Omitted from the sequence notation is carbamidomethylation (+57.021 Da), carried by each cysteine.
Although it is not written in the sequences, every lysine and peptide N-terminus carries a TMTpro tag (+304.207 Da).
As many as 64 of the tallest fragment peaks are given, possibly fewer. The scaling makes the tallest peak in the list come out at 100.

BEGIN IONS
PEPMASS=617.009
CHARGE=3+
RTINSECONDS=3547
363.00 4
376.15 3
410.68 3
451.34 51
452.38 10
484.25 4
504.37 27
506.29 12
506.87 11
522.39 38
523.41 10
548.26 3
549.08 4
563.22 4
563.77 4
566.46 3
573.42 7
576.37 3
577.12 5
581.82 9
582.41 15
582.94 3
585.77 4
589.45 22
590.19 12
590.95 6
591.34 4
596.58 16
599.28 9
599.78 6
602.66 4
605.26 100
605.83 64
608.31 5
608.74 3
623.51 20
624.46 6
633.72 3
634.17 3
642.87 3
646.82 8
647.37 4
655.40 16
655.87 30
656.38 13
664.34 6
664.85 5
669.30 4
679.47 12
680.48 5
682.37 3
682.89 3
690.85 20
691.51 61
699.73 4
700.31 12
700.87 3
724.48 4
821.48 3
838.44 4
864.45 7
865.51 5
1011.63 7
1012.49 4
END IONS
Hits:
#1 NFIGQM(+15.99)NTTAK [firm]
Mods: oxidation on M6
Chemical formula: C68[13C]14H135N17[15N]4O24S
Theoretical neutral mass: 1848.0061 Da
Matched intensity: 36%
Protein match: D-alanyl-D-alanine carboxypeptidase (KY5_4136c, A0A291QCF1)
Taxon: Streptomyces formicae
Measured neutral mass: 1848.005 Da
Order not fixed by the main ion series: N1-F2, G4-Q5
Fragment matches: y1 (451.34) | y1 iso1 (452.38) | y2-H2O (504.37) | b6²⁺ (506.29) | y2 (522.39) | y2 iso1 (523.41) | b2 (566.46) | y3 (623.51) | y3 iso1 (624.46) | b9-H2O²⁺ (655.40) | b9²⁺ (664.34) | b3 (679.47) | b3 iso1 (680.48) | b10-H2O²⁺ (690.85) | b10²⁺ (700.31) | y4 (724.48) | b5 (864.45) | b5 iso1 (865.51) | b6 (1011.63) | b6 iso1 (1012.49)

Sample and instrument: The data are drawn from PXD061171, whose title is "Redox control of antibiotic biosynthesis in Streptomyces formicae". Sample organism: Streptomyces formicae. Sample details: material: whole-cell biomass; medium: SFM agar; time: 5 days growth. Enzyme used for proteolysis: trypsin. Mass spectrometer Orbitrap Eclipse, fragmentation CID. The fragment scans are low resolution (about ±0.5 m/z).